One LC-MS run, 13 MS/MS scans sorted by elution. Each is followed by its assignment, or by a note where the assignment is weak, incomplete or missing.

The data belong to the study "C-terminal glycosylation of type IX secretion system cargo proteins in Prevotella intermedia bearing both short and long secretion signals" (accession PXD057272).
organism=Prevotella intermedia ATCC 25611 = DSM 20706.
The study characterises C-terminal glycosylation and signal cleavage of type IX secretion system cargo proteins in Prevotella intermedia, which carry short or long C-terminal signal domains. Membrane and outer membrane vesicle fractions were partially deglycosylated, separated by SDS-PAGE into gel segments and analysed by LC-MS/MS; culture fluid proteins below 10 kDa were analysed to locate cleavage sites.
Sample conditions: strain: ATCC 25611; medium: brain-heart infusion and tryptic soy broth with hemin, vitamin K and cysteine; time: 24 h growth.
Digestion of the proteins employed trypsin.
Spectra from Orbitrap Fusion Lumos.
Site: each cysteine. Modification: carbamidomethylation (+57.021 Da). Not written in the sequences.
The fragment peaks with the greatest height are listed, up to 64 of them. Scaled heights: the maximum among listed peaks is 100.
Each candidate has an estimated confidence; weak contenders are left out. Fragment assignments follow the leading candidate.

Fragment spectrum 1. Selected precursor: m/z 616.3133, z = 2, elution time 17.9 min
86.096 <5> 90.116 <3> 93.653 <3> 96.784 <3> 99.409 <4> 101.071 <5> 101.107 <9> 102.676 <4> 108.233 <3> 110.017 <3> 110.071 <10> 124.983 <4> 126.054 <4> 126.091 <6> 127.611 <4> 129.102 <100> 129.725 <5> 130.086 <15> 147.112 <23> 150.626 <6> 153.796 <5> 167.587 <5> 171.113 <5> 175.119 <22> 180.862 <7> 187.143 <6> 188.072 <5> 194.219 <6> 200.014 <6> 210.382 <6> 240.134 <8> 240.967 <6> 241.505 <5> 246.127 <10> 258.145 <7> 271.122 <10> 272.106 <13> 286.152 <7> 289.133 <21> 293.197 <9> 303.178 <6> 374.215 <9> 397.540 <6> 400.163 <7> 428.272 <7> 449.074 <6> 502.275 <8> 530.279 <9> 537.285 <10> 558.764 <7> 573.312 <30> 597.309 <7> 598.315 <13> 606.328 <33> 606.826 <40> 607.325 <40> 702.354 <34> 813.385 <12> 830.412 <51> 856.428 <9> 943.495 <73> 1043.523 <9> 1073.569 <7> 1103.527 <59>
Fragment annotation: 175.119 (y1); 303.178 (y2); 374.215 (y3); 502.275 (y4); 573.312 (y5); 702.354 (y6); 830.412 (y7); 943.495 (y8); 1103.527 (y9); 289.133 (b2); 530.279 (b4); 286.152 (y2-NH3); 813.385 (y7-NH3); 271.122 (b2-H2O); 272.106 (b2-NH3); 101.107 (a1); 86.096 (imm. L/I); 101.071 (imm. Q)
Best candidate: KCLQEAQAQR - 99%
Theoretical neutral mass: 1230.6139 Da | Backbone bonds with an ion: 9 of 9 | Protein match: 2-amino-3-ketobutyrate coenzyme A ligase (kbl, A0A2G9II59) | Order taken from the database: none

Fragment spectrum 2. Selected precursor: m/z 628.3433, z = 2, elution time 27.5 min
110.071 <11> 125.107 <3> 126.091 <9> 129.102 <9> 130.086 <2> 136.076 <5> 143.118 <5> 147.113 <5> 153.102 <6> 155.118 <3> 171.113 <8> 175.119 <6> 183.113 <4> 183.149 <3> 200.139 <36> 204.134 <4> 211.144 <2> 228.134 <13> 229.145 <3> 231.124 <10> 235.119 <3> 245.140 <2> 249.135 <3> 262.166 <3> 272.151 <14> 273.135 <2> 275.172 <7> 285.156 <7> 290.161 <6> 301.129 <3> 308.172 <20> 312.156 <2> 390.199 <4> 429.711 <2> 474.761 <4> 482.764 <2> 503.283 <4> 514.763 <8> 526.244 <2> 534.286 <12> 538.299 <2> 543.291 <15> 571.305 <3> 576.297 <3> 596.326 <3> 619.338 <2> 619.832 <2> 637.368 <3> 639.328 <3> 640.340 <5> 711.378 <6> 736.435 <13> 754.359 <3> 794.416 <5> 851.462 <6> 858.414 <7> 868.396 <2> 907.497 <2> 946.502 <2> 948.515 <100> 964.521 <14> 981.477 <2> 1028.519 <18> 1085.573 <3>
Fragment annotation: 175.119 (y1); 538.299 (y4); 637.368 (y5); 736.435 (y6); 851.462 (y7); 948.515 (y8); 474.761 (y8++); 1085.573 (y9); 543.291 (y9++); 171.113 (b1); 308.172 (b2); 534.286 (y9-H2O++); 290.161 (b2-H2O); 143.118 (a1); 619.338 (parent-H2O++); 619.832 (parent-NH3++); 235.119 (HP internal); 312.156 (PDV internal); 110.071 (imm. H); 136.076 (imm. Y)
Best candidate: (ac)-KHPDVVYSLR - 80%; or K(ac)HPDVVYSLR - 10%

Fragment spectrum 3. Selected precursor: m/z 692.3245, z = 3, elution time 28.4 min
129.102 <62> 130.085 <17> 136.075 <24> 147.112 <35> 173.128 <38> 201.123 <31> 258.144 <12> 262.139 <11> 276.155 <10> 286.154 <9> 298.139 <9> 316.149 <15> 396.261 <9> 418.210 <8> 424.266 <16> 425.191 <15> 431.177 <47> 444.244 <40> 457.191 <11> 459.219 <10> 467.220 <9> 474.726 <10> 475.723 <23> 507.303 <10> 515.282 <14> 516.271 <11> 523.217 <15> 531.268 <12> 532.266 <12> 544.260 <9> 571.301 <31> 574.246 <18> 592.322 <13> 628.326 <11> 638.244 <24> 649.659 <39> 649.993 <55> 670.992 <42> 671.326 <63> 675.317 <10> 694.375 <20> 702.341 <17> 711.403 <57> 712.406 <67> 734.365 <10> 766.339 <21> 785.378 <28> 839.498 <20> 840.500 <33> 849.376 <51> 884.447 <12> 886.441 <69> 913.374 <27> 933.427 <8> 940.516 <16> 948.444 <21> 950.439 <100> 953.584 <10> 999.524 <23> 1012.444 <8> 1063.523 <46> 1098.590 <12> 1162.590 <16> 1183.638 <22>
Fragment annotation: 147.112 (y1); 262.139 (y2); 913.374 (y7); 457.191 (y7++); 1012.444 (y8); 424.266 (b4); 571.301 (b5); 286.154 (b5++); 734.365 (b6); 418.210 (b7++); 950.439 (b8); 475.723 (b8++); 1063.523 (b9); 532.266 (b9++); 1162.590 (b10); 129.102 (y1-H2O); 130.085 (y1-NH3); 507.303 (b5-CH4SO); 886.441 (b8-CH4SO); 999.524 (b9-CH4SO); 1098.590 (b10-CH4SO); 670.992 (parent-CH4SO+++); 136.075 (imm. Y); 671.326 (parent-CH4SO+++ isotope)
Best candidate: RPGLM(ox)YTDLVMKDM(diox)NDK - 50%; or RPGLM(ox)YTDLVM(diox)KDMNDK - 35%

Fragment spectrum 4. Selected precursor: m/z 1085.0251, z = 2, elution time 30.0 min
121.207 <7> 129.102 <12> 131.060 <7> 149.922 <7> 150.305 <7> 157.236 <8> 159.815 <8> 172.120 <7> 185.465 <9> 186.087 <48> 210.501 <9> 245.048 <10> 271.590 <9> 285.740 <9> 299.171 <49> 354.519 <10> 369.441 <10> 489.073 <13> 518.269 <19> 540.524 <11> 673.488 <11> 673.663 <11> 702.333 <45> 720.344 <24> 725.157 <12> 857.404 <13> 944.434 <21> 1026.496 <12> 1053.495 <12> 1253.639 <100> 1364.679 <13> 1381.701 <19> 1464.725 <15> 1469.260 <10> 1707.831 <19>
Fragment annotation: 518.269 (y5); 720.344 (y6); 857.404 (y7); 944.434 (y8); 1253.639 (y11); 1381.701 (y12); 186.087 (b2); 299.171 (b3); 702.333 (y6-H2O); 1364.679 (y12-NH3); 1707.831 (y15-CH4SO)
Best candidate: ANIVNEM(ox)QPVISHW(ox)ANASR - 40%

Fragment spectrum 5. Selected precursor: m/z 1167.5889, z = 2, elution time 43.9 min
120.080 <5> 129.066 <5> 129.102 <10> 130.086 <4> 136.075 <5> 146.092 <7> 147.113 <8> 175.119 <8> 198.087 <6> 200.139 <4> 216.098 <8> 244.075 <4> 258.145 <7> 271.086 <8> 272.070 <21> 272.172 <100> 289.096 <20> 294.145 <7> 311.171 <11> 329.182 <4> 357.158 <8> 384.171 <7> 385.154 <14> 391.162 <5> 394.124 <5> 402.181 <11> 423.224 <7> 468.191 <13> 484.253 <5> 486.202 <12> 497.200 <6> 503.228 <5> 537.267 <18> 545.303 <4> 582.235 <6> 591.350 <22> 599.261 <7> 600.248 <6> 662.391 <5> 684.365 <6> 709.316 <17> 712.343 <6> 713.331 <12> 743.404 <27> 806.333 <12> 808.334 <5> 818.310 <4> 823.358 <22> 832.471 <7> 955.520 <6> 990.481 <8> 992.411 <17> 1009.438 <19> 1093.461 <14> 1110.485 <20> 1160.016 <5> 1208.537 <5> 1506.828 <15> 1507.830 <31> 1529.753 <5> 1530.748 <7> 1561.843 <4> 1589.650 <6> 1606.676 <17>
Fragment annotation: 175.119 (y1); 272.172 (y2); 484.253 (y4); 684.365 (y6); 955.520 (y9); 1506.828 (y14); 391.162 (GSM(ox)V internal); 136.075 (imm. Y); 1507.830 (y14 isotope)
Best candidate: VSSYGSM(ox)VPLNQVATVTVPDPR selected as M+1 - 25%; or VSSYGSM(ox)VPLN(deam)QVATVTVPDPR - 15%; or VSSYGSM(ox)VPLNQ(deam)VATVTVPDPR - 10%

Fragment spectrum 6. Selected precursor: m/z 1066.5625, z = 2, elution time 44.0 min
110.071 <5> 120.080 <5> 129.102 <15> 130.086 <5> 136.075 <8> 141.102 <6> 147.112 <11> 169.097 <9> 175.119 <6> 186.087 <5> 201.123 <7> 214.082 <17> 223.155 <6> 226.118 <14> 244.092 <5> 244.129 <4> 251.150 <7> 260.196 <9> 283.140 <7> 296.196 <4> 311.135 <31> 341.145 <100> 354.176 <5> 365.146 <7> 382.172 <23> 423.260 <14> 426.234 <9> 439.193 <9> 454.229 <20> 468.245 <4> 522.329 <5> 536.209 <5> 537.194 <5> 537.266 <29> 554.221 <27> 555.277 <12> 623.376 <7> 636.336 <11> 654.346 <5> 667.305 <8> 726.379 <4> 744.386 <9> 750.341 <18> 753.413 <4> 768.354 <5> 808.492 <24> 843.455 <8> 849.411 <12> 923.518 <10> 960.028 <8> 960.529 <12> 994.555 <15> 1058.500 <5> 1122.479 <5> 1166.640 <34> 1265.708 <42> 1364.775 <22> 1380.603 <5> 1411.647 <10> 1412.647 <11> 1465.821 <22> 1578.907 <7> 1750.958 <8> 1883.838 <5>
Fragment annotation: 147.112 (y1); 260.196 (y2); 423.260 (y3); 522.329 (y4); 623.376 (y5); 808.492 (y7); 923.518 (y8); 994.555 (y9); 1166.640 (y11); 1265.708 (y12); 1364.775 (y13); 1465.821 (y14); 1578.907 (y15); 1750.958 (y17); 960.028 (y19++); 214.082 (b2); 311.135 (b3); 382.172 (b4); 439.193 (b5); 554.221 (b6); 667.305 (b7); 768.354 (b8); 129.102 (y1-H2O); 130.086 (y1-NH3); 365.146 (b4-NH3); 536.209 (b6-H2O); 537.194 (b6-NH3); 750.341 (b8-H2O); 849.411 (b9-H2O); 186.087 (a2); 283.140 (a3); 354.176 (a4); 141.102 (PA-CO internal); 169.097 (PA internal); 201.123 (TV internal); 226.118 (QP internal); 244.092 (AGD internal); 244.129 (TAA internal); 341.145 (PAGD internal); 454.229 (PAGDL internal); 555.277 (PAGDLT internal); 136.075 (imm. Y); 960.529 (y19++ isotope)
Best candidate: (fo)-GQPAGDLTVVTAADGKTVYLK - 80%

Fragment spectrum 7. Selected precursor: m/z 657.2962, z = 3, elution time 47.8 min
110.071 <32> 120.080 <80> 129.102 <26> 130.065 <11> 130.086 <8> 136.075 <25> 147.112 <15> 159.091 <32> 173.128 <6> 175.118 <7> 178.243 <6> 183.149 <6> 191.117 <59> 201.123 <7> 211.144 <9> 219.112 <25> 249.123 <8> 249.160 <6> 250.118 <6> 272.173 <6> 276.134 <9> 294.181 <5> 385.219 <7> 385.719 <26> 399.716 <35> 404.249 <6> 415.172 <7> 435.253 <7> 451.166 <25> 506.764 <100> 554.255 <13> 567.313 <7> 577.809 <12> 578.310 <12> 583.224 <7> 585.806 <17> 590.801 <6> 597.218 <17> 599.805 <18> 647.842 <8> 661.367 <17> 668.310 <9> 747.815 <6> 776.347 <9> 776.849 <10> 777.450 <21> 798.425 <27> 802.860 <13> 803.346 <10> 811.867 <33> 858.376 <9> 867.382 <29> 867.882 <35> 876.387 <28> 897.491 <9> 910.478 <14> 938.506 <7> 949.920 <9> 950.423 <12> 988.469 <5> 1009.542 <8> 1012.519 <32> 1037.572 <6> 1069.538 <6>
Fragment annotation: 147.112 (y1); 404.249 (y4); 567.313 (y5); 777.450 (y7); 668.310 (y11++); 776.347 (y13++); 811.867 (y14++); 876.387 (y15++); 949.920 (y16++); 219.112 (b2); 129.102 (y1-H2O); 130.086 (y1-NH3); 802.860 (y14-H2O++); 803.346 (y14-NH3++); 867.382 (y15-H2O++); 191.117 (a2); 120.080 (imm. F); 136.075 (imm. Y); 776.849 (y13++ isotope); 867.882 (y15-H2O++ isotope); 950.423 (y16++ isotope)
Best candidate: AFEASELDYEPLYGSLK with a calcium ion in place of two protons (+37.947 Da) (unlocalised) - 90%

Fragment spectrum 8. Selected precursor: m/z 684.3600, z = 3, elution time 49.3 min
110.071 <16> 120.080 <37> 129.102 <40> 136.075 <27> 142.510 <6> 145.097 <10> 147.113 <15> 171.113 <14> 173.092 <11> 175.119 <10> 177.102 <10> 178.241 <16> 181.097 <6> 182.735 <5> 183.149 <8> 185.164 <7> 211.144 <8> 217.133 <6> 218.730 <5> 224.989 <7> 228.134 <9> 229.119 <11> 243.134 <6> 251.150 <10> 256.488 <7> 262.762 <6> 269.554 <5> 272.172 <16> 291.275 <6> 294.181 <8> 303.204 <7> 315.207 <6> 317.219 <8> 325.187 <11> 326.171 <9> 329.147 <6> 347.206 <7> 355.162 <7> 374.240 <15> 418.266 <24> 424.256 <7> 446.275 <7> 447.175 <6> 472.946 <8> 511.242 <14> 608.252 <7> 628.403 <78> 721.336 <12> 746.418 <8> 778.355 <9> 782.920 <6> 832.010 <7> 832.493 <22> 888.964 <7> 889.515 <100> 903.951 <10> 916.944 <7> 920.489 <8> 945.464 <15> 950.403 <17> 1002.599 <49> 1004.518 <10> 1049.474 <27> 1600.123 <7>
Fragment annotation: 147.113 (y1); 317.219 (y3); 418.266 (y4); 628.403 (y6); 832.493 (y8); 889.515 (y9); 1002.599 (y10); 608.252 (b5); 721.336 (b6); 778.355 (b7); 950.403 (b9); 1049.474 (b10); 129.102 (y1-H2O); 177.102 (a2); 171.113 (LG internal); 183.149 (PI-CO internal); 211.144 (PI internal); 228.134 (LGG internal); 329.147 (GN(deam)GV internal); 120.080 (imm. F)
Best candidate: GFKDCLGN(deam)GVLGGFPITGLK - 90%
Theoretical neutral mass: 2050.0557 Da | Backbone bonds with an ion: 11 of 19 | Protein match: Elongation factor G (fusA, A0A0S3UJJ2) | Order taken from the database: G1-C5, N8-G9, G13-F14, P15-I16, G18-L19

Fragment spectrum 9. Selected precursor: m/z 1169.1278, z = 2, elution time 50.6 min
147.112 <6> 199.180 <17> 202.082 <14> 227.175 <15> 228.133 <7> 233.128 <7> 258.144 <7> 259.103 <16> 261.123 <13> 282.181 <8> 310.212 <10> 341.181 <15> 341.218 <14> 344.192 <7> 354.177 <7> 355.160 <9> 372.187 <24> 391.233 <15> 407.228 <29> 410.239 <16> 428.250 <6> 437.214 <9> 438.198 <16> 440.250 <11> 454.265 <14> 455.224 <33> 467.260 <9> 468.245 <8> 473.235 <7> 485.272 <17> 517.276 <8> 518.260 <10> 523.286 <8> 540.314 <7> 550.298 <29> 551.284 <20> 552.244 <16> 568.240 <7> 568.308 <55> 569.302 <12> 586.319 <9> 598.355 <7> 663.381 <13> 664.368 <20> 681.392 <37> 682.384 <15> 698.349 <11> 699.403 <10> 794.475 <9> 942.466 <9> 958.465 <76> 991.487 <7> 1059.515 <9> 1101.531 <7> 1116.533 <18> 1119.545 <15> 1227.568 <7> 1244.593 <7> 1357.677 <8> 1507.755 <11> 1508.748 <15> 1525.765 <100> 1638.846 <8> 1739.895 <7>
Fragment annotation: 147.112 (y1); 407.228 (y3); 698.349 (y5); 958.465 (y7); 1059.515 (y8); 1116.533 (y9); 1244.593 (y10); 1357.677 (y11); 1525.765 (y13); 1638.846 (y14); 1739.895 (y15); 227.175 (b2); 341.218 (b3); 428.250 (b4); 485.272 (b5); 598.355 (b6); 699.403 (b7); 517.276 (y4-H2O); 518.260 (y4-NH3); 1227.568 (y10-NH3); 1507.755 (y13-H2O); 1508.748 (y13-NH3); 410.239 (b4-H2O); 467.260 (b5-H2O); 468.245 (b5-NH3); 681.392 (b7-H2O); 794.475 (b8-H2O); 199.180 (a2); 202.082 (NS internal); 228.133 (IN internal); 233.128 (PY-CO internal); 258.144 (SGL internal); 259.103 (NSG internal); 261.123 (PY internal); 282.181 (IPA internal); 372.187 (INSG internal); 552.244 (PYYQ internal); 568.240 (YYQP(ox) internal); 568.308 (PALQGT internal)
Best candidate: IINSGLTIPALQGTPYYQP(ox)FK - 70%

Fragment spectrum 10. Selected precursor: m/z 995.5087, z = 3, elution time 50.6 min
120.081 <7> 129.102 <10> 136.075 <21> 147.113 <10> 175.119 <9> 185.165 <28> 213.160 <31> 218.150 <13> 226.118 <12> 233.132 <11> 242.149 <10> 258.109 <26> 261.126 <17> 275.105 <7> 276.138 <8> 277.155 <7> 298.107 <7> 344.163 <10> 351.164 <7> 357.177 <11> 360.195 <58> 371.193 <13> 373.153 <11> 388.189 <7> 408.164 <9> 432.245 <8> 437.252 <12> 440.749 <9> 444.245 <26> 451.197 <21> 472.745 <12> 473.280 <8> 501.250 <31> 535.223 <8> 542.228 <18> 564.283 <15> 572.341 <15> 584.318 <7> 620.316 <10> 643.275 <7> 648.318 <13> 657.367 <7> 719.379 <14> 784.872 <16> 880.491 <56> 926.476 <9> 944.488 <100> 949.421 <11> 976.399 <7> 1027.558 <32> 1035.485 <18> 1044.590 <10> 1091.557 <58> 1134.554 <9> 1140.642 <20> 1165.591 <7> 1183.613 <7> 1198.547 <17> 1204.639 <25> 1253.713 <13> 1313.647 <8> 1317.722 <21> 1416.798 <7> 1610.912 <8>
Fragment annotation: 147.113 (y1); 218.150 (y2); 444.245 (y4); 572.341 (y5); 719.379 (y6); 360.195 (y6++); 944.488 (y8); 472.745 (y8++); 1091.557 (y9); 1204.639 (y10); 1317.722 (y11); 1416.798 (y12); 213.160 (b2); 620.316 (b5); 1035.485 (b9); 1198.547 (b10); 129.102 (y1-H2O); 880.491 (y8-CH4SO); 926.476 (y8-H2O); 440.749 (y8-CH4SO++); 1027.558 (y9-CH4SO); 1140.642 (y10-CH4SO); 185.165 (a2); 226.118 (PQ internal); 242.149 (IQ internal); 258.109 (QE internal); 276.138 (M(ox)K internal); 277.155 (YI internal); 357.177 (QEV internal); 371.193 (IQE internal); 373.153 (PQM(ox) internal); 408.164 (MLM(diox) internal); 501.250 (PQM(ox)K internal); 120.081 (imm. F); 136.075 (imm. Y)
Best candidate: LVMLM(diox)TGQEYIQEVLLFPQM(ox)KPEAK - 70%; or LVM(diox)LMTGQEYIQEVLLFPQM(ox)KPEAK - 20%
Protein match: Lysine--tRNA ligase (lysS, A0A2D3L5L2)

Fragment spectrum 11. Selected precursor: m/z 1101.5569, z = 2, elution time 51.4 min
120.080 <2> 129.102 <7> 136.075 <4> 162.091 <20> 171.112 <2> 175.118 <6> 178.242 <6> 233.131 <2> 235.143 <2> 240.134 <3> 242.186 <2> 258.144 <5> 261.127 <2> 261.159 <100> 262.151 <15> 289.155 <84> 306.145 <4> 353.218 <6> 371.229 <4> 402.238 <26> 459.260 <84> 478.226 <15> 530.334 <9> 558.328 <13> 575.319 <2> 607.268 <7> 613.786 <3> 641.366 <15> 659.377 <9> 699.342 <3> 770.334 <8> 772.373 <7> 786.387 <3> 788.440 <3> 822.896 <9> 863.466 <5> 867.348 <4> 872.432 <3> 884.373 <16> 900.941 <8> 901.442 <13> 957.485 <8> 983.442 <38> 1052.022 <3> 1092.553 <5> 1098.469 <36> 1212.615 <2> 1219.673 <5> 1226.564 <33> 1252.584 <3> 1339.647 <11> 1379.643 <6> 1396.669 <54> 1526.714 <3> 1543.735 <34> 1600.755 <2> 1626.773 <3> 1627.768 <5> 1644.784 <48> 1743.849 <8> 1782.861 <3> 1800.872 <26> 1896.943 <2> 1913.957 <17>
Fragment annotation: 175.118 (y1); 262.151 (y2); 478.226 (y4); 607.268 (y5); 770.334 (y6); 884.373 (y7); 983.442 (y8); 1098.469 (y9); 1226.564 (y10); 613.786 (y10++); 1339.647 (y11); 1396.669 (y12); 1543.735 (y13); 772.373 (y13++); 1644.784 (y14); 822.896 (y14++); 1743.849 (y15); 872.432 (y15++); 1800.872 (y16); 900.941 (y16++); 1913.957 (y17); 957.485 (y17++); 289.155 (b2); 402.238 (b3); 459.260 (b4); 558.328 (b5); 659.377 (b6); 863.466 (b8); 1219.673 (b11); 867.348 (y7-NH3); 1379.643 (y12-NH3); 1526.714 (y13-NH3); 1626.773 (y14-H2O); 1627.768 (y14-NH3); 1782.861 (y16-H2O); 1896.943 (y17-NH3); 641.366 (b6-H2O); 788.440 (b7-H2O); 261.159 (a2); 530.334 (a5); 1092.553 (parent-H2O++); 171.112 (LG internal); 240.134 (GVT-H2O internal); 242.186 (LK internal); 258.144 (GVT internal); 306.145 (TFG internal); 371.229 (LGVT internal); 120.080 (imm. F); 136.075 (imm. Y); 901.442 (y16++ isotope)
Best candidate: (+26)-VYLGVTFGLKDVNYESESR - 80%

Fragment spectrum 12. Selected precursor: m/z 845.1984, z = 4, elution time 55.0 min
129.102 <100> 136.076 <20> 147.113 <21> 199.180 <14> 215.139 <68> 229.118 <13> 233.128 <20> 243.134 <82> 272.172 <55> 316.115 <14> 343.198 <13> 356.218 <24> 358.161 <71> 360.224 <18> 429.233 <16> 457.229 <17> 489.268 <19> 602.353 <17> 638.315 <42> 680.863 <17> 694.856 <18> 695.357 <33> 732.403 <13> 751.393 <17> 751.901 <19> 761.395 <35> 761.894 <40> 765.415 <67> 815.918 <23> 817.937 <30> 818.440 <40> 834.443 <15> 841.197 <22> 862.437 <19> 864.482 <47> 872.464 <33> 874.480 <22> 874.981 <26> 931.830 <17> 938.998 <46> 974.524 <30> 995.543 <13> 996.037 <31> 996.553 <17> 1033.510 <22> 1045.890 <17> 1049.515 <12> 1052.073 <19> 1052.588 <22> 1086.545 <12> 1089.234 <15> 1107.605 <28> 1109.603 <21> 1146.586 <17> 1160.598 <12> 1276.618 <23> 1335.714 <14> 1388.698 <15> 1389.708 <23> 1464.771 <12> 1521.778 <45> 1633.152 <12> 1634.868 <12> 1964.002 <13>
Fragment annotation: none made
Best candidate: no confident match

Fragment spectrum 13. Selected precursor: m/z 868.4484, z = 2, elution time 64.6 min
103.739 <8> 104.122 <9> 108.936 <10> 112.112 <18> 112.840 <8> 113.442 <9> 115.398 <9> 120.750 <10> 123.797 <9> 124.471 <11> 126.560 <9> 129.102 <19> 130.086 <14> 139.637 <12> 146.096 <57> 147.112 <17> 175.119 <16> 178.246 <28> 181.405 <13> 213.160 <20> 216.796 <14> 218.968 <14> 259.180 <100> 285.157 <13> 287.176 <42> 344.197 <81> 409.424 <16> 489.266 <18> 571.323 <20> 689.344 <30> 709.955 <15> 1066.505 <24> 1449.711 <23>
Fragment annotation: 147.112 (y1); 489.266 (y4); 689.344 (y6); 1066.505 (y9); 1449.711 (y13); 287.176 (b2); 344.197 (b3); 571.323 (b5); 129.102 (y1-H2O); 130.086 (y1-NH3); 112.112 (a1); 259.180 (a2); 285.157 (GLN internal)
Best candidate: (+26)-LFGLNVDYVAENDLK - 85%
Theoretical neutral mass: 1734.8829 Da | Backbone bonds with an ion: 7 of 14 | Order taken from the database: L1-F2, L4-N5, D7-V9, A10-E11, N12-L14